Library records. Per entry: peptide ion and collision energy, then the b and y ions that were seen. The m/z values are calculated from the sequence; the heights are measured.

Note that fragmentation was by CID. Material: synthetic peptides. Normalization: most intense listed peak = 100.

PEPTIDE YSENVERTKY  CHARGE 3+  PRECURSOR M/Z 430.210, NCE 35
- 182.081 (3) <y1+>,
- 251.103 (7) <b2+>,
- 348.687 (2) <y5++>,
- 398.222 (2) <y6++>,
- 455.243 (10) <y7++>,
- 519.764 (63) <y8++>,
- 554.275 (5) <b9++>,
- 563.280 (100) <y9++>,
- 567.325 (3) <y4+>

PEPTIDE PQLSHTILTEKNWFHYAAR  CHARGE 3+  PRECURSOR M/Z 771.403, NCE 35
- 226.119 (7) <b2+>,
- 246.156 (4) <y2+>,
- 282.150 (1) <b5++>,
- 309.161 (2) <y5++>,
- 317.193 (3) <y3+>,
- 339.203 (12) <b3+>,
- 382.696 (3) <y6++>,
- 389.216 (3) <b7++>,
- 426.235 (6) <b4+>,
- 445.758 (3) <b8++>,
- 475.735 (7) <y7++>,
- 480.257 (15) <y4+>,
- 496.282 (7) <b9++>,
- 532.757 (5) <y8++>,
- 560.803 (6) <b10++>,
- 563.294 (9) <b5+>,
- 596.804 (15) <y9++>,
- 617.315 (26) <y5+>,
- 661.325 (8) <y10++>,
- 664.341 (14) <b6+>,
- 681.872 (12) <b12++>,
- 711.849 (17) <y11++>,
- 764.384 (30) <y6+>,
- 777.425 (4) <b7+>,
- 824.933 (12) <y13++>,
- 848.446 (6) <b14++>,
- 875.457 (21) <y14++>,
- 890.509 (19) <b8+>,
- 916.976 (3) <b15++>,
- 943.987 (13) <y15++>,
- 950.463 (29) <y7+>,
- 987.503 (62) <y16++>,
- 991.557 (3) <b9+>,
- 998.507 (2) <b16++>,
- 1034.026 (3) <b17++>,
- 1044.045 (100) <y17++>,
- 1064.506 (27) <y8+>,
- 1069.545 (7) <b18++>,
- 1108.074 (2) <y18++>,
- 1120.600 (11) <b10+>,
- 1192.601 (3) <y9+>,
- 1248.695 (6) <b11+>,
- 1321.644 (2) <y10+>,
- 1422.691 (2) <y11+>

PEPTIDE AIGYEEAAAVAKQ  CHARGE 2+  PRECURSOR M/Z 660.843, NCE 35
- 242.150 (4) <b3+>,
- 275.171 (26) <y2+>,
- 329.698 (2) <y7++>,
- 346.208 (47) <y3+>,
- 405.213 (6) <b4+>,
- 445.277 (32) <y4+>,
- 458.740 (5) <y9++>,
- 516.314 (37) <y5+>,
- 534.256 (12) <b5+>,
- 540.272 (7) <y10++>,
- 568.783 (6) <y11++>,
- 587.351 (46) <y6+>,
- 625.325 (12) <y12++>,
- 734.336 (19) <b7+>,
- 787.431 (27) <y8+>,
- 805.373 (27) <b8+>,
- 876.410 (40) <b9+>,
- 916.473 (35) <y9+>,
- 975.478 (100) <b10+>,
- 1046.515 (70) <b11+>,
- 1079.537 (7) <y10+>,
- 1136.558 (49) <y11+>,
- 1174.610 (57) <b12+>

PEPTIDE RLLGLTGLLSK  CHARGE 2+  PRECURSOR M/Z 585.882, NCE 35
- 234.145 (34) <y2+>,
- 270.192 (1) <b2+>,
- 347.229 (24) <y3+>,
- 356.229 (3) <b7++>,
- 383.277 (4) <b3+>,
- 412.771 (7) <b8++>,
- 440.298 (2) <b4+>,
- 460.313 (7) <y4+>,
- 469.313 (2) <b9++>,
- 512.829 (8) <b10++>,
- 517.334 (8) <y5+>,
- 553.382 (11) <b5+>,
- 618.382 (8) <y6+>,
- 654.430 (9) <b6+>,
- 711.451 (34) <b7+>,
- 731.466 (2) <y7+>,
- 788.488 (5) <y8+>,
- 824.535 (78) <b8+>,
- 901.572 (5) <y9+>,
- 937.619 (100) <b9+>,
- 1014.656 (6) <y10+>,
- 1024.651 (41) <b10+>

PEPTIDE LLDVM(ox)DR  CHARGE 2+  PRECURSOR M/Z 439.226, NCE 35
- 175.119 (1) <y1+>,
- 227.175 (23) <b2+>,
- 290.146 (1) <y2+>,
- 342.202 (7) <b3+>,
- 382.684 (3) <y6++>,
- 536.250 (8) <y4+>,
- 588.306 (1) <b5+>,
- 651.277 (100) <y5+>,
- 764.361 (5) <y6+>

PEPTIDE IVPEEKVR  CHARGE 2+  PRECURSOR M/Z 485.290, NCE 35
- 213.160 (4) <b2+>,
- 379.214 (100) <y6++>,
- 428.748 (2) <y7++>,
- 531.325 (2) <y4+>,
- 757.420 (22) <y6+>

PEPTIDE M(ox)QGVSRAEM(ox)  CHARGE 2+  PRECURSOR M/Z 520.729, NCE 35
- 166.053 (25) <y1+>,
- 276.101 (47) <b2+>,
- 295.096 (15) <y2+>,
- 333.123 (19) <b3+>,
- 338.166 (2) <b6++>,
- 354.671 (4) <y6++>,
- 366.133 (8) <y3+>,
- 373.684 (6) <b7++>,
- 383.182 (6) <y7++>,
- 432.191 (45) <b4+>,
- 438.206 (19) <b8++>,
- 447.211 (17) <y8++>,
- 609.266 (87) <y5+>,
- 675.324 (15) <b6+>,
- 708.334 (26) <y6+>,
- 746.361 (15) <b7+>,
- 765.356 (100) <y7+>,
- 875.404 (43) <b8+>,
- 893.415 (4) <y8+>

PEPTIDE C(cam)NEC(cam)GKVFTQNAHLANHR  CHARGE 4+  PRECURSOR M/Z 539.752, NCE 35
- 175.119 (5) <y1+>,
- 275.081 (7) <b2+>,
- 305.675 (5) <y5++>,
- 312.178 (3) <y2+>,
- 354.185 (2) <y9+++>,
- 374.204 (8) <y6++>,
- 375.139 (5) <b6++>,
- 387.867 (5) <y10+++>,
- 404.123 (7) <b3+>,
- 409.723 (7) <y7++>,
- 424.673 (7) <b7++>,
- 426.221 (15) <y3+>,
- 436.890 (11) <y11+++>,
- 466.744 (16) <y8++>,
- 469.913 (5) <y12+++>,
- 497.258 (28) <y4+>,
- 498.207 (15) <b8++>,
- 512.611 (20) <y13+++>,
- 516.222 (16) <b13+++>,
- 530.773 (100) <y9++>,
- 531.618 (82) <y14+++>,
- 548.731 (2) <b9++>,
- 553.917 (7) <b14+++>,
- 564.154 (7) <b4+>,
- 577.596 (3) <b15+++>,
- 581.297 (23) <y10++>,
- 584.962 (41) <y15+++>,
- 610.342 (15) <y5+>,
- 612.760 (5) <b10++>,
- 615.610 (3) <b16+++>,
- 621.176 (5) <b5+>,
- 627.976 (38) <y16+++>,
- 654.831 (75) <y11++>,
- 661.297 (8) <b17+++>,
- 665.990 (28) <y17+++>,
- 669.782 (8) <b11++>,
- 704.366 (30) <y12++>,
- 705.300 (11) <b12++>,
- 747.401 (7) <y6+>,
- 749.271 (8) <b6+>,
- 768.413 (2) <y13++>,
- 773.830 (2) <b13++>,
- 818.438 (5) <y7+>,
- 848.339 (3) <b7+>,
- 865.891 (3) <b15++>,
- 932.481 (3) <y8+>

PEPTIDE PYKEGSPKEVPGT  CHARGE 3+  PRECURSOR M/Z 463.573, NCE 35
- 261.123 (5) <b2+>,
- 274.140 (29) <y3+>,
- 364.203 (10) <y7++>,
- 444.235 (10) <b8++>,
- 518.261 (10) <b4+>,
- 558.290 (100) <b10++>,
- 564.798 (5) <y11++>,
- 606.817 (19) <b11++>,
- 635.327 (90) <b12++>,
- 646.330 (10) <y12++>,
- 662.314 (5) <b6+>

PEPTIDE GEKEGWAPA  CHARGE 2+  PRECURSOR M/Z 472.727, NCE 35
- 187.071 (61) <b2+>,
- 258.145 (27) <y3+>,
- 315.166 (3) <b3+>,
- 379.677 (2) <b7++>,
- 428.203 (18) <b8++>,
- 444.224 (6) <y4+>,
- 501.246 (5) <y5+>,
- 630.288 (7) <y6+>,
- 687.310 (36) <b6+>,
- 758.347 (100) <b7+>

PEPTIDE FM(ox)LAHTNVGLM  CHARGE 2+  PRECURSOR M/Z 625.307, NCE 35
- 263.142 (9) <y2+>,
- 295.111 (1) <b2+>,
- 320.164 (2) <y3+>,
- 359.173 (5) <b6++>,
- 386.195 (2) <y7++>,
- 408.195 (2) <b3+>,
- 416.195 (3) <b7++>,
- 419.232 (3) <y4+>,
- 421.713 (1) <y8++>,
- 465.729 (5) <b8++>,
- 478.255 (4) <y9++>,
- 479.232 (7) <b4+>,
- 494.239 (15) <b9++>,
- 533.275 (12) <y5+>,
- 550.781 (94) <b10++>,
- 551.773 (23) <y10++>,
- 616.291 (100) <b5+>,
- 717.339 (2) <b6+>,
- 771.382 (7) <y7+>,
- 842.419 (6) <y8+>,
- 930.450 (12) <b8+>,
- 955.503 (3) <y9+>,
- 987.472 (11) <b9+>,
- 1100.556 (8) <b10+>,
- 1102.538 (1) <y10+>

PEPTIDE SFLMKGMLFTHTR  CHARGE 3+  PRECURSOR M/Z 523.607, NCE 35
- 175.119 (3) <y1+>,
- 207.116 (33) <y3++>,
- 235.108 (16) <b2+>,
- 257.640 (5) <y4++>,
- 276.167 (6) <y2+>,
- 304.167 (1) <b5++>,
- 331.174 (7) <y5++>,
- 348.192 (8) <b3+>,
- 387.716 (3) <y6++>,
- 398.198 (1) <b7++>,
- 413.226 (15) <y3+>,
- 453.237 (2) <y7++>,
- 454.740 (2) <b8++>,
- 479.232 (6) <b4+>,
- 481.747 (13) <y8++>,
- 514.273 (63) <y4+>,
- 545.795 (18) <y9++>,
- 578.798 (3) <b10++>,
- 607.327 (3) <b5+>,
- 611.315 (38) <y10++>,
- 647.328 (8) <b11++>,
- 661.342 (17) <y5+>,
- 664.349 (3) <b6+>,
- 667.857 (100) <y11++>,
- 697.852 (3) <b12++>,
- 741.391 (3) <y12++>,
- 774.426 (5) <y6+>,
- 795.389 (7) <b7+>,
- 908.473 (9) <b8+>,
- 962.488 (5) <y8+>,
- 1055.542 (2) <b9+>